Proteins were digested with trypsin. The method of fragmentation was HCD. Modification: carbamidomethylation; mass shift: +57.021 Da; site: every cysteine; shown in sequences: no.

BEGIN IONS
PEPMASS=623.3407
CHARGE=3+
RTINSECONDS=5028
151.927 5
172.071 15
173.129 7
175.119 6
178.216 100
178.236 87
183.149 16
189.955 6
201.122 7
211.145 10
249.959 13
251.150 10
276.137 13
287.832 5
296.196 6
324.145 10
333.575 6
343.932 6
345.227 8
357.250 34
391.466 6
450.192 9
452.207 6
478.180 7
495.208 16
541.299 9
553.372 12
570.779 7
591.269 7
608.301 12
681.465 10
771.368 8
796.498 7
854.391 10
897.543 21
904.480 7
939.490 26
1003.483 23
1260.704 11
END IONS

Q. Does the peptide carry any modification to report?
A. Yes, record carbamylation on the N-terminus.

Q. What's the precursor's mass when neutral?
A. Applying (m/z − 1.00728) × 3 yields 1867.000 Da.

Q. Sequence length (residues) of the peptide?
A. Its length is 15 residues.

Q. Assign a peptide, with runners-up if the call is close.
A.
1. (carb)-QWHLYTVTDKPVPIK	probable, 90%

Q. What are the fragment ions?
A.
ion	m/z
b1	172.071
y3	357.250
b3-NH3	478.180
b3	495.208
y5	553.372
b4-NH3	591.269
b4	608.301
y6	681.465
b5	771.368
y7	796.498
b6-H2O	854.391
y8	897.543
y11	1260.704

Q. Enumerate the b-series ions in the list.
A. b1, b3, b4 and b5.

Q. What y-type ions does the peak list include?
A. y3, y5, y6, y7, y8 and y11.